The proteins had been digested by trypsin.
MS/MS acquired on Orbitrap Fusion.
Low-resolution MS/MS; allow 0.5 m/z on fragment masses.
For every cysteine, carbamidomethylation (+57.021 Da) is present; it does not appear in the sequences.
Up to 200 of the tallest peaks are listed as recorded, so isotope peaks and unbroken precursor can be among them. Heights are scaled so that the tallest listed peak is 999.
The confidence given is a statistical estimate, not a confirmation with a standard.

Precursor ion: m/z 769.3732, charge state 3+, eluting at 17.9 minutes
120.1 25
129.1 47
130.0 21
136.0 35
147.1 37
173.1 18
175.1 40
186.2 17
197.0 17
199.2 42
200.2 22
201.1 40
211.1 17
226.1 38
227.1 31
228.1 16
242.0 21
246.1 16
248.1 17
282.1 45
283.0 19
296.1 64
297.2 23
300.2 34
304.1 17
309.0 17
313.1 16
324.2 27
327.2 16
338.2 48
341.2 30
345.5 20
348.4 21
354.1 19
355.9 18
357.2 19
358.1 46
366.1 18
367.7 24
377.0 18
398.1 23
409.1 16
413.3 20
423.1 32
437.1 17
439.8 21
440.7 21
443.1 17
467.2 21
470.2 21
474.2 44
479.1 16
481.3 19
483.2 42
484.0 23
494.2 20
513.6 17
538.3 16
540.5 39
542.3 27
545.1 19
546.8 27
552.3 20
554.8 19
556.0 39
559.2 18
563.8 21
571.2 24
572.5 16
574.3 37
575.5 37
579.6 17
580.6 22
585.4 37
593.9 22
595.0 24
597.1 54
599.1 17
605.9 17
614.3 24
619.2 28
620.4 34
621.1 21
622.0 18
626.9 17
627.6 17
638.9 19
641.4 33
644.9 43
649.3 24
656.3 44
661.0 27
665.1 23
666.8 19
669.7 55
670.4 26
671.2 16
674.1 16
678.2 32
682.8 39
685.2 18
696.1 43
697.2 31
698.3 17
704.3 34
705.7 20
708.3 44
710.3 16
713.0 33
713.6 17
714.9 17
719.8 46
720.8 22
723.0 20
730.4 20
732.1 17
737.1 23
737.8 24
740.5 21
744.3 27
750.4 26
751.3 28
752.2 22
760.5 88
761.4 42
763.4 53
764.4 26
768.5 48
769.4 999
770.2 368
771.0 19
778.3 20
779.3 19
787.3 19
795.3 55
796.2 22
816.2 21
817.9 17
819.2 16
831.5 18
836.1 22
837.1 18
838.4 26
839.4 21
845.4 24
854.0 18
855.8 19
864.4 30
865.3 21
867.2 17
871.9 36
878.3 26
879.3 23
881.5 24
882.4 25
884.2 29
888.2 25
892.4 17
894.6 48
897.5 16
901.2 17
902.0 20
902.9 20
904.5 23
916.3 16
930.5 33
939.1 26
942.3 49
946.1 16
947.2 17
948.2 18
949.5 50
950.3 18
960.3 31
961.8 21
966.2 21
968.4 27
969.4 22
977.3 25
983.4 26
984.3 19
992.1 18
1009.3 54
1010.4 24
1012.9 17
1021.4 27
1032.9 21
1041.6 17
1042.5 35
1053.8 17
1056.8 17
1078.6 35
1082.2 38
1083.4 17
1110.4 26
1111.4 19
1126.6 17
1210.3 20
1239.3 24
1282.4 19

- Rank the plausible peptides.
  HTDENVVTSIQNSTDLGHPNK (near certain, 99%)

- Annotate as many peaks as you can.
  y1-H2O at 129.1 | y1 at 147.1 | b3 at 354.1 | y3 at 358.1 | y5 at 552.3 | b5 at 597.1 | y11++ at 605.9 | b12++ at 669.7 | b7-NH3 at 778.3 | b7 at 795.3 | b7 isotope at 796.2 | y9 at 968.4 | b9 at 983.4 | b9 isotope at 984.3

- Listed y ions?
  y1, y3, y5, y9 and y11.

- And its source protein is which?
  Eukaryotic translation initiation factor 4E transporter (4E-T, Q8IH18, Drosophila melanogaster), residues 405 to 425; number of other genes with the same peptide: 1.

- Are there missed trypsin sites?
  There are none.

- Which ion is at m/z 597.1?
  m/z 597.1 corresponds to b5, i.e. the first 5 residues (HTDEN), charge 1+.